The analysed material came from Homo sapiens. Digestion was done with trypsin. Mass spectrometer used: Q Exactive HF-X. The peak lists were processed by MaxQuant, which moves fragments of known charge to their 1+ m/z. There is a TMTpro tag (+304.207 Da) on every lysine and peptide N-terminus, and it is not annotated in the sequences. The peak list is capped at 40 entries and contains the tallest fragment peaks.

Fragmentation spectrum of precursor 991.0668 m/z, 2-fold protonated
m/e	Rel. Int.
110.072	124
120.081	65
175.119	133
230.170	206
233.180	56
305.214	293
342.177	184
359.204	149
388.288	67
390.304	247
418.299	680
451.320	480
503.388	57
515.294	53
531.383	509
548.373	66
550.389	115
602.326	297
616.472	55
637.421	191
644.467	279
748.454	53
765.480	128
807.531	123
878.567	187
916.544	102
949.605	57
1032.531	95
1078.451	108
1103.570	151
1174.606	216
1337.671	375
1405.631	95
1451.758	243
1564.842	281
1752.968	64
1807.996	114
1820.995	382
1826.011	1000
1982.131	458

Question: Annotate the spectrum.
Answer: 175.119: y1 +R | 359.204: y3 +PS | 515.294: y5 +GV | 602.326: y6 +S | 1032.531: y10 | 1103.570: y11 +A | 1174.606: y12 +A | 1337.671: y13 +Y | 418.299: b1 +L | 531.383: b2 +L | 644.467: b3 +I | 807.531: b4 +Y | 878.567: b5 +A | 949.605: b6 +A | 342.177: y3-17 | 390.304: a1 | 503.388: a2 | 616.472: a3 | 305.214: cleaved tag

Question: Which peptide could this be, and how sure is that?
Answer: LLIYAASTLQ[Deamidated]SGVPSR, 95%

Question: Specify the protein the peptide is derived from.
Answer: Immunoglobulin kappa variable 1D-8 (IGKV1D-8, A0A087WSZ0), residues 68 to 83 (other genes whose proteins hold it: 3).

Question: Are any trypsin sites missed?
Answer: Missed cleavages: none.